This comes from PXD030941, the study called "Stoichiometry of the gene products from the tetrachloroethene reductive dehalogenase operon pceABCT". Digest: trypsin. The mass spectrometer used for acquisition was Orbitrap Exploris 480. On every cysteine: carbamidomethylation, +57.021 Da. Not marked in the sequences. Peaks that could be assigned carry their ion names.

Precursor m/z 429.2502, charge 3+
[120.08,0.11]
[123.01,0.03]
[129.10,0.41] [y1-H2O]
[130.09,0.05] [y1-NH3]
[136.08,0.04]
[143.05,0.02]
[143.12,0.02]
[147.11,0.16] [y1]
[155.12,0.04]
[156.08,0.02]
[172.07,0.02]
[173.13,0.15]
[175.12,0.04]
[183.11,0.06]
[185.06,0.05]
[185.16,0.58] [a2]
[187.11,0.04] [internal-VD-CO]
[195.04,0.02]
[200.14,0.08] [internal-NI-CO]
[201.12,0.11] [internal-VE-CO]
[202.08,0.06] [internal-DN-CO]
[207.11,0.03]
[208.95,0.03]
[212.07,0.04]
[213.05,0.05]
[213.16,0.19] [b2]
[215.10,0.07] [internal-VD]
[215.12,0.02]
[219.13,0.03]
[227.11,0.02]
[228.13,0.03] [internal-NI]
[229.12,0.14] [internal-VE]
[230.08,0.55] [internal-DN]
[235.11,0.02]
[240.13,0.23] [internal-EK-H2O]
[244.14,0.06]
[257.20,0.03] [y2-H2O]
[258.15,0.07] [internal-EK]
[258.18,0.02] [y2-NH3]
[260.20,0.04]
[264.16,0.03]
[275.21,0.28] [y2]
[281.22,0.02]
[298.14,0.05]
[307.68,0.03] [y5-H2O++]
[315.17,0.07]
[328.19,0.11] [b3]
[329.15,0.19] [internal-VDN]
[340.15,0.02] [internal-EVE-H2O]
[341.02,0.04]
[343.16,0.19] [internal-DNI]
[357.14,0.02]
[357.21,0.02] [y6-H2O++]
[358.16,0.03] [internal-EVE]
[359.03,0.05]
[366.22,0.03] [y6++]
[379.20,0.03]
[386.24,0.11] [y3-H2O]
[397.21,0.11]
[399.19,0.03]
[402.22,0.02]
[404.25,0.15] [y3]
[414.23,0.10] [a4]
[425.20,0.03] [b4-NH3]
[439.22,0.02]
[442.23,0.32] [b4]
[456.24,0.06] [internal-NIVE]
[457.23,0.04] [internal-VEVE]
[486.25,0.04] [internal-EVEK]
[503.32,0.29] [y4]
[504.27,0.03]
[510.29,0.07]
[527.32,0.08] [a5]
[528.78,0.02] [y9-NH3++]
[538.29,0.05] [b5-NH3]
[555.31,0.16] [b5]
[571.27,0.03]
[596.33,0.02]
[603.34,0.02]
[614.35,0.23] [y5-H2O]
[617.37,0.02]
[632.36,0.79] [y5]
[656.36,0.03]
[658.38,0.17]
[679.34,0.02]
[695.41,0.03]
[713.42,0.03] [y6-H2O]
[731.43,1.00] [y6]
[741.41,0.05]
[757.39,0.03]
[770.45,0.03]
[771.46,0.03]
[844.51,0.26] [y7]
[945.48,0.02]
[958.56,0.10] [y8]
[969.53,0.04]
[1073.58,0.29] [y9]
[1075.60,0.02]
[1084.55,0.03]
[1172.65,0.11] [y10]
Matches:
1) LVDNIVEVEKK (prob. 0.99)
Modifications: none; Calculated monoisotopic mass: 1284.7289 Da; Intensity explained: 79%; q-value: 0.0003; Measured neutral mass: 1284.729 Da